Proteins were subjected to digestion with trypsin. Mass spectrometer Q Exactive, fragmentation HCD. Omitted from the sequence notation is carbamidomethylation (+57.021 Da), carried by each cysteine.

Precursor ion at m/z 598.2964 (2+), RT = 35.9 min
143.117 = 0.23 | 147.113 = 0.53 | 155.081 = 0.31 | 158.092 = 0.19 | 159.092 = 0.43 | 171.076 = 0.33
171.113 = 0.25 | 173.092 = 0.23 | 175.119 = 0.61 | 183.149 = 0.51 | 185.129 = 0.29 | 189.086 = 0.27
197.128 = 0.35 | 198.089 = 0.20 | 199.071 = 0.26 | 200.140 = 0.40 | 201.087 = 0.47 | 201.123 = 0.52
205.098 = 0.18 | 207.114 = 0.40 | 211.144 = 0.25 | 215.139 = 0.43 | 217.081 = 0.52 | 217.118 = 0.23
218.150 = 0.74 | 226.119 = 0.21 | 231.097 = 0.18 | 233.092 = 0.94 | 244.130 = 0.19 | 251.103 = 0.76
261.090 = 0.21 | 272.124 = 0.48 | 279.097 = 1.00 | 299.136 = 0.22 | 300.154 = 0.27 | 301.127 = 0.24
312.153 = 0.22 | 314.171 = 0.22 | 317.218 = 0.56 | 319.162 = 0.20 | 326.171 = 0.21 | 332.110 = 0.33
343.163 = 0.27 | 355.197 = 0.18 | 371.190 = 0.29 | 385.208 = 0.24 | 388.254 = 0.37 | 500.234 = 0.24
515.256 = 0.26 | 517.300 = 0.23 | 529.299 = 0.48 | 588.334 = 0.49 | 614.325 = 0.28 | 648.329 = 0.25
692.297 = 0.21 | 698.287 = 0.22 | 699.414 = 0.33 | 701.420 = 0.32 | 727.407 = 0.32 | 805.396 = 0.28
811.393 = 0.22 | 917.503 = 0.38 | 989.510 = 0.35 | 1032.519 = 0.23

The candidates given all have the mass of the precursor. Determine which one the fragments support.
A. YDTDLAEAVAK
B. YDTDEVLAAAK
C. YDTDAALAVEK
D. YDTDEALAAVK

Candidate A.

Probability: 99%
Identified fragments: 147.113 = y1, 200.140 = y2-H2O, 201.123 = y2-NH3, 218.150 = y2, 251.103 = a2, 261.090 = b2-H2O, 272.124 = internal-AEA, 279.097 = b2, 300.154 = internal-DLA, 314.171 = internal-LAE, 317.218 = y3, 332.110 = internal-DTD, 371.190 = internal-AEAV, 385.208 = internal-LAEA, 388.254 = y4, 517.300 = y5, 588.334 = y6, 701.420 = y7, 1032.519 = y10